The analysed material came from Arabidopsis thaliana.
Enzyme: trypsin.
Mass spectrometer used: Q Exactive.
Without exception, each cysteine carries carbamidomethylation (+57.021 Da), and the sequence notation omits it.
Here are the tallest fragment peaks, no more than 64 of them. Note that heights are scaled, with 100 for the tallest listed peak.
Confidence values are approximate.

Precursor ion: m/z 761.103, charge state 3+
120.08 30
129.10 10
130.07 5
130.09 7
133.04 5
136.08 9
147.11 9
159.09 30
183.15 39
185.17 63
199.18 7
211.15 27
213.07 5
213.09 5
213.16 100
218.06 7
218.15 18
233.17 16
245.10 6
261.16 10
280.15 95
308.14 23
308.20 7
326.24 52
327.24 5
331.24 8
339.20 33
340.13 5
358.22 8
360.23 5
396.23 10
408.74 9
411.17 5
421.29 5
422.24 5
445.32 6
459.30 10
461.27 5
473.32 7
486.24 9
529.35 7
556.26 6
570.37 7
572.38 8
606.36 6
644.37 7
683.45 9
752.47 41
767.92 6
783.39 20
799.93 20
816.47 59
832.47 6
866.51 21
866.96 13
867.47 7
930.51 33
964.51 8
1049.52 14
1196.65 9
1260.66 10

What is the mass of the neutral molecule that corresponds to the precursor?
M = (m/z − 1.00728) × 3 = 2280.287 Da.

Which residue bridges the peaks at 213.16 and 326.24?
The two peaks differ by 113.08; this matches leucine or isoleucine (L/I), residue mass 113.08.

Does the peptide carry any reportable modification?
Yes - oxidation on M15.

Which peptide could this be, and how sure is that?
  VILFPLPLQGCINPM[+15.9949]IQLAK [very high, 98%]

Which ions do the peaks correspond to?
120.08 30 immonium F
129.10 10 y1-H2O
130.07 5 ?
130.09 7 y1-NH3
133.04 5 immonium C(cam)
136.08 9 ?
147.11 9 y1
159.09 30 ?
183.15 39 internal PL-CO
185.17 63 a2
199.18 7 ?
211.15 27 internal PL
213.07 5 ?
213.09 5 ?
213.16 100 b2
218.06 7 internal GC
218.15 18 y2
233.17 16 internal LF-CO
245.10 6 internal PM[+15.9949]
261.16 10 internal LF
280.15 95 ?
308.14 23 ?
308.20 7 internal PLP
326.24 52 b3
327.24 5 ?
331.24 8 y3
339.20 33 internal PLQ
340.13 5 ?
358.22 8 ?
360.23 5 ?
396.23 10 internal PLQG
408.74 9 y7++
411.17 5 ?
421.29 5 internal PLPL
422.24 5 ?
445.32 6 a4
459.30 10 y4
461.27 5 ?
473.32 7 b4
486.24 9 internal PM[+15.9949]IQ
529.35 7 ?
556.26 6 internal PLQGC
570.37 7 b5
572.38 8 y5
606.36 6 internal PLPLQG
644.37 7 ?
683.45 9 b6
752.47 41 y7-CH4SO
767.92 6 y14-CH4SO++
783.39 20 ?
799.93 20 y14++
816.47 59 y7
832.47 6 ?
866.51 21 y8-CH4SO
866.96 13 ?
867.47 7 ?
930.51 33 y8
964.51 8 ?
1049.52 14 ?
1196.65 9 y11-CH4SO
1260.66 10 y11

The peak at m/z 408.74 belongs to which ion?
You are looking at y7++ at m/z 408.74, which corresponds to the last 7 residues (PMIQLAK), charge 2+.

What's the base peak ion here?
The signal at m/z 213.16 is annotated b2: the first 2 residues (VI), charge 1+.

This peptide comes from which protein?
UDP-glycosyltransferase 76C3 (UGT76C3, Q9FI96), residues 9 to 28 (shared; other genes: 11).